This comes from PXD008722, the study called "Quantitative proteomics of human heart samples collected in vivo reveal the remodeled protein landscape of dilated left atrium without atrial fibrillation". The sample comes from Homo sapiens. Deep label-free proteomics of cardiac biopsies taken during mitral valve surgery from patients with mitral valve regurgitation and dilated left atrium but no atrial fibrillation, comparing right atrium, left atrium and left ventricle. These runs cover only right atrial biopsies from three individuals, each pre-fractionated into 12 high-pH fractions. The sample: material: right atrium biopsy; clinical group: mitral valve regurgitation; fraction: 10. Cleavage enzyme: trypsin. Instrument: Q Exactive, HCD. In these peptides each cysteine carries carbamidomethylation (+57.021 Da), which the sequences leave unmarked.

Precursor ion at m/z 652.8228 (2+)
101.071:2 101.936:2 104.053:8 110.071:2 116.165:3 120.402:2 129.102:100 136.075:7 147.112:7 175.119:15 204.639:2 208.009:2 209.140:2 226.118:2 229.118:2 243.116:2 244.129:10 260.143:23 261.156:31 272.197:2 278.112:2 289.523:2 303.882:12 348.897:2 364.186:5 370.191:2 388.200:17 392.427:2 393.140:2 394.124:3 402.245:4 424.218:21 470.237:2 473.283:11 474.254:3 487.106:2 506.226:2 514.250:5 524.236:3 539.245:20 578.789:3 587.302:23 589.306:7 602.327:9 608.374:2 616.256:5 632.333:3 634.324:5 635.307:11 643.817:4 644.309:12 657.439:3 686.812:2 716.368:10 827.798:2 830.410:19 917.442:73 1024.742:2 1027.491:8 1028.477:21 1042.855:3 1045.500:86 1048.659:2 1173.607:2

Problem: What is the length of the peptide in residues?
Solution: Residues: 11.

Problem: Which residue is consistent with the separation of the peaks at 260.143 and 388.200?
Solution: Spacing 128.057 -> glutamine (Q), residue mass 128.059.

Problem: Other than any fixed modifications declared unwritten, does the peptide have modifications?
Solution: No modifications to list.

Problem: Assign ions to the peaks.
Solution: y(1) (175.119); y(3) (402.245); y(4) (473.283); y(5) (602.327); y(6) (716.368); y(7) (830.410); y(8) (917.442); y(9) (1045.500); y(10)++ (587.302); b(2) (260.143); b(3) (388.200); y(9)-H2O (1027.491); y(9)-NH3 (1028.477); y(9)-H2O++ (514.250); y(10)-NH3++ (578.789); b(2)-NH3 (243.116); b(3)-H2O (370.191); precursor-H2O++ (643.817); precursor-NH3++ (644.309); immonium Q (101.071); immonium M (104.053)

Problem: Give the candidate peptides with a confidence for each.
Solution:
- MKQSNNEANLR [99%]

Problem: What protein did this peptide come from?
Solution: Programmed cell death 6-interacting protein (PDCD6IP, Q8WUM4), residues 639 to 649.

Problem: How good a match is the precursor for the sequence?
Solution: Expected m/z 652.8224; deviation +0.6 ppm.